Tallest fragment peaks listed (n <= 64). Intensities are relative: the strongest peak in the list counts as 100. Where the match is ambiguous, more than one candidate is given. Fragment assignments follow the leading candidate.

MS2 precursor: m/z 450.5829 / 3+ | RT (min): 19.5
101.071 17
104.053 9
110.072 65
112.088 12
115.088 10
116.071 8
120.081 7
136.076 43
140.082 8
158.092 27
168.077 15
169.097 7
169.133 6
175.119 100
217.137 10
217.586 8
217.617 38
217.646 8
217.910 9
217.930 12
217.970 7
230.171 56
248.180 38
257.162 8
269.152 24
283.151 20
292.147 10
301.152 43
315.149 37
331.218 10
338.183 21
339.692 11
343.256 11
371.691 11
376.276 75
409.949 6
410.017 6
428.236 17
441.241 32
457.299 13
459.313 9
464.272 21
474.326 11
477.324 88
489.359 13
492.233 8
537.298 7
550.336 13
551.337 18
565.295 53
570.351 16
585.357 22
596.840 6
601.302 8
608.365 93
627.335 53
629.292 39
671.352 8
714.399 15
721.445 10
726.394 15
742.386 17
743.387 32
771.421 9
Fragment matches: 376.276 [y1], 477.324 [y2], 608.365 [y3], 721.445 [y4], 492.233 [b2], 629.292 [b3], 315.149 [b3^2], 371.691 [b4^2], 459.313 [y2-H2O], 428.236 [b2-CH4SO], 565.295 [b3-CH4SO], 601.302 [a3], 104.053 [imm M], 110.072 [imm H], 230.171 [cleaved tag]
Candidate: [+229.1629]-M[+15.9949]DHLMTK[+229.1629] (almost certain)
Precursor mass error: +1.5 ppm
Backbone bonds with an ion: 5 of 6
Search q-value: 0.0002
From protein: peptidylprolyl isomerase (Fkbp15, A0A8I6A7U0)
Protein positions: 530-536

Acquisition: Origin (species): Rattus norvegicus. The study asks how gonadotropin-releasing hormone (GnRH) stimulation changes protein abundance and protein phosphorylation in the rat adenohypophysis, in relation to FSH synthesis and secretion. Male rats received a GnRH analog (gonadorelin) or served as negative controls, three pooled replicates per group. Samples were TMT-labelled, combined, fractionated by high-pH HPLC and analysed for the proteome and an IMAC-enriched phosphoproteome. The enzyme used for digestion was trypsin. Note that the data were acquired on Q Exactive HF with HCD fragmentation.